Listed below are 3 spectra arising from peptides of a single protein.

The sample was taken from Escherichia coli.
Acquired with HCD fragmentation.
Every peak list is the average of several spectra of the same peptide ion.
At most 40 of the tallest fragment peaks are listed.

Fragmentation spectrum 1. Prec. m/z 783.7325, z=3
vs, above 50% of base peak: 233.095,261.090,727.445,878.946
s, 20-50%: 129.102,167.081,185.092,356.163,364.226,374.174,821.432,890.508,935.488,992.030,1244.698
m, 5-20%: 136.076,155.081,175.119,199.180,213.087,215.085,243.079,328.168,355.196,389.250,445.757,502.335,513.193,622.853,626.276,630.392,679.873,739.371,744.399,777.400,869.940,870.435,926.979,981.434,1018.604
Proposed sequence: EMLLDA(+42.05)M(+15.99)ENPEKYPQLTIR
Match confidence: 99%
Labelled peaks:
- 136.076: Y immonium
- 175.119: y(1)
- 233.095: a(2)
- 243.079: b(2)-H2O
- 261.090: b(2)
- 355.196: int PEK
- 356.163: b(3)-H2O
- 364.226: y(6) 2+
- 374.174: b(3)
- 389.250: y(3)
- 445.757: y(7) 2+
- 502.335: y(4)
- 622.853: y(10) 2+
- 630.392: y(5)
- 679.873: y(11) 2+
- 727.445: y(6)
- 744.399: y(12) 2+
- 890.508: y(7)
- 1018.604: y(8)
- 1244.698: y(10)

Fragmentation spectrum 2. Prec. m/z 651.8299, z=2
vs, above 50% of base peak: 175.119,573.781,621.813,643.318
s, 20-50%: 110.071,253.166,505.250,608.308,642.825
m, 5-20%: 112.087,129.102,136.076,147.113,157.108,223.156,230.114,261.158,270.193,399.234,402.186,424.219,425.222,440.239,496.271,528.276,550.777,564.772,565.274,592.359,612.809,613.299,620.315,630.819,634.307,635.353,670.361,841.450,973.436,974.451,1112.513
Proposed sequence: LREEIAEQHR plus a sodium ion in place of a proton (+21.982 Da), site not determined
Match confidence: 99%
Labelled peaks:
- 110.071: H immonium
- 112.087: R-NH3 immonium
- 157.108: y(1)-H2O
- 175.119: y(1)
- 253.166: b(2)-NH3
- 270.193: b(2)
- 399.234: b(3)
- 440.239: y(3)
- 528.276: b(4)
- 564.772: b(9) 2+
- 565.274: b(9) 2+ 13C
- 642.825: precursor-H2O 2+
- 643.318: precursor-NH3 2+
- 974.451: b(8)-NH3

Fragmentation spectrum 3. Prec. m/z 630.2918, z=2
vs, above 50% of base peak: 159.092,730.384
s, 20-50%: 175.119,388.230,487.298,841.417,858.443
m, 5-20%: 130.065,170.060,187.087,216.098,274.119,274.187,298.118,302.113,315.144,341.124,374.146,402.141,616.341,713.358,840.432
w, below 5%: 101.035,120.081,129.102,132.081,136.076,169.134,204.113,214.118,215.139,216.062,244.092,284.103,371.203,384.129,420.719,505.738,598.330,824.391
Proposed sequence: (+43.01)-GDWQNEVNVR
Match confidence: 99%
Labelled peaks:
- 101.035: b(1)
- 159.092: W immonium
- 175.119: y(1)
- 214.118: int VN
- 216.062: b(2)
- 216.098: int NE-CO
- 244.092: int NE
- 274.119: int DW-CO
- 274.187: y(2)
- 302.113: int DW
- 315.144: int WQ
- 371.203: y(3)-NH3
- 374.146: a(3)
- 384.129: b(3)-H2O
- 388.230: y(3)
- 402.141: b(3)
- 420.719: y(7)-H2O 2+
- 487.298: y(4)
- 598.330: y(5)-H2O
- 616.341: y(5)
- 713.358: y(6)-NH3
- 730.384: y(6)
- 840.432: y(7)-H2O
- 841.417: y(7)-NH3
- 858.443: y(7)

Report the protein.
Formate acetyltransferase 1 (pflB, P09373).

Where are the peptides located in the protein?
GDWQNEVNVR (18-27), LREEIAEQHR (220-229), EMLLDAMENPEKYPQLTIR (714-732).

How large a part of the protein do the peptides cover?
Covered: 39 of 760 residues = 5%.